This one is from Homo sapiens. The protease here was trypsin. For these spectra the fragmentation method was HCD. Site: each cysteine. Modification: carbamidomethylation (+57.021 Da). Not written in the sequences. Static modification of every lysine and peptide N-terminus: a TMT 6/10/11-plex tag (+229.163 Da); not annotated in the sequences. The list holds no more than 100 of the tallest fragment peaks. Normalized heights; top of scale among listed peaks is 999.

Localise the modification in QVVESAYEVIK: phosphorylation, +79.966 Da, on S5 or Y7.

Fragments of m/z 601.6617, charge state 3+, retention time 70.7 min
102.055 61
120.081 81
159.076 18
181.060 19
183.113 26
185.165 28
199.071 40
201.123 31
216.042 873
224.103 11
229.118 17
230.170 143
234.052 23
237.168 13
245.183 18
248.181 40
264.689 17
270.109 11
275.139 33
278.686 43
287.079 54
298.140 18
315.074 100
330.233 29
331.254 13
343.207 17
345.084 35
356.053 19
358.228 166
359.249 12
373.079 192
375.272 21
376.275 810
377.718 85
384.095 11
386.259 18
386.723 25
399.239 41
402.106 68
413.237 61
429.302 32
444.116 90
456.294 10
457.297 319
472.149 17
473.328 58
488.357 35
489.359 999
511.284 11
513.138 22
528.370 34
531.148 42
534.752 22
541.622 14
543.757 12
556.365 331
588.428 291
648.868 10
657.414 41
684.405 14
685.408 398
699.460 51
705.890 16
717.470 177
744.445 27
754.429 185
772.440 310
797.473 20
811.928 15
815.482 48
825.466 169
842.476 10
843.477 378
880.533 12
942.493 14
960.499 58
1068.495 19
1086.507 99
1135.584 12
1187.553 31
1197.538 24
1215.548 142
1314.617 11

Position of the modification: Y7. Written out: QVVESAY(ph)EVIK. When tested against b5 at 772.440, b6 at 843.477 and y5 at 960.499, the placement at Y7 holds and the placement at S5 does not.

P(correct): 0.99
Peak assignments:
102.055 → imm E
159.076 → SA internal
201.123 → VE-CO internal
216.042 → imm Y(ph)
229.118 → VE internal
230.170 → tag ion
245.183 → y2^2
287.079 → AY(ph)-CO internal
315.074 → AY(ph) internal
330.233 → a1
345.084 → Y(ph)E-CO internal
358.228 → b1
359.249 → y1-NH3
373.079 → Y(ph)E internal
376.275 → y1
384.095 → SAY(ph)-H2O internal
402.106 → SAY(ph) internal
429.302 → a2
444.116 → AY(ph)E internal
457.297 → b2
472.149 → Y(ph)EV internal
489.359 → y2
528.370 → a3
531.148 → ESAY(ph) internal
556.365 → b3
588.428 → y3
657.414 → a4
685.408 → b4
699.460 → y4-H2O
717.470 → y4
744.445 → a5
754.429 → b5-H2O
772.440 → b5
815.482 → a6
825.466 → b6-H2O
843.477 → b6
942.493 → y5-H2O
960.499 → y5
1068.495 → b7-H2O
1086.507 → b7
1187.553 → a8
1197.538 → b8-H2O
1215.548 → b8
1314.617 → b9